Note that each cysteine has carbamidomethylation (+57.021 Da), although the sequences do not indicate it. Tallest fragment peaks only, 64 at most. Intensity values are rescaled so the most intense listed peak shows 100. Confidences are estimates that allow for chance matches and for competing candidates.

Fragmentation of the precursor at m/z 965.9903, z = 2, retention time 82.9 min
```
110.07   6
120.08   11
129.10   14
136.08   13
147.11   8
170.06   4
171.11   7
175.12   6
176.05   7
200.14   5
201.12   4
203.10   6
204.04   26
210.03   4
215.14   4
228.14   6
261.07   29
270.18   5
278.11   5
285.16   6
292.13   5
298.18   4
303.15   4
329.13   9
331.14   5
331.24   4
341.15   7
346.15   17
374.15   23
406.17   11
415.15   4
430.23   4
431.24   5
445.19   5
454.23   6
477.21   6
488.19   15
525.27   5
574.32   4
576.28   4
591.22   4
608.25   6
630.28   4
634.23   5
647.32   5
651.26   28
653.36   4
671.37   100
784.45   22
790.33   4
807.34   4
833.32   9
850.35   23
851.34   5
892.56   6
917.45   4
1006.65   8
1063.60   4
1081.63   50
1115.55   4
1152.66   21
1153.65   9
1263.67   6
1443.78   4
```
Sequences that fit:
* [+43.0058]-CGINYQAPTVIPGADLAK (confidence 90%)
Molecular formula: C84H135N23O27S
Theoretical neutral mass: 1929.9618 Da
Mass error: +2.2 ppm
Explained intensity: 76%
Bond coverage: 12 of 17
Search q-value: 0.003
Organism: Marchantia polymorpha
Stretches of unproven order: P8-V10, G13-D15, L16-A17
Identified fragments:
ion	m/z
y1-H2O	129.10
immonium Y	136.08
y1	147.11
int(GI)	171.11
a1	176.05
y2-H2O	200.14
y2-NH3	201.12
b1	204.04
int(IN)	228.14
b2	261.07
int(NY)	278.11
int(GIN)	285.16
int(YQ)	292.13
int(PTV)	298.18
y3	331.24
int(PGAD)	341.15
a3	346.15
b3	374.15
int(NYQ)	406.17
int(PGADL)	454.23
int(NYQA)	477.21
b4	488.19
int(PGADLA)	525.27
y6	574.32
b5-NH3	634.23
b5	651.26
y7-H2O	653.36
y7	671.37
y8	784.45
b7-NH3	833.32
b7	850.35
y11	1081.63
y12	1152.66
y14	1443.78

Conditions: The sample was taken from Marchantia polymorpha. Streptavidin or Myc-Trap pulldown, on-bead trypsin digestion, stage-tip desalting; nanoLC C18 (EASY-nLC) coupled to Q Exactive (Plus), DDA Top10/Top15 HCD. Digestion of the proteins employed trypsin. Instrument used: Q Exactive. Fragmentation used: HCD.